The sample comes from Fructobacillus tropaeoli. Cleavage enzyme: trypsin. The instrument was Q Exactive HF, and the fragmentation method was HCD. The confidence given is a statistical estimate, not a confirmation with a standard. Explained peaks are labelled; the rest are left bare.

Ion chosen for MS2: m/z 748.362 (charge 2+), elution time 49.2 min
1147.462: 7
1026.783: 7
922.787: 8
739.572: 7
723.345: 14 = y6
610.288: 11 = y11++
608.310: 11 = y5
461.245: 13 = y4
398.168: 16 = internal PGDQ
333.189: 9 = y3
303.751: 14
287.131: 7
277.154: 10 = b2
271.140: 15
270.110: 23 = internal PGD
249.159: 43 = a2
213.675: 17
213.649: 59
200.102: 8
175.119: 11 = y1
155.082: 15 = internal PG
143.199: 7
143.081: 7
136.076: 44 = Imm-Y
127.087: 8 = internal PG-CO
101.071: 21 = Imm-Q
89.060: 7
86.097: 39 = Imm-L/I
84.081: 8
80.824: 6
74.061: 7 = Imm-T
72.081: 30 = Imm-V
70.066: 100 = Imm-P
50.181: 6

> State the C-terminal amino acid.
That is arginine (R).

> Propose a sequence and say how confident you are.
LYPGDQVDFQGTR
Estimated probability: 99%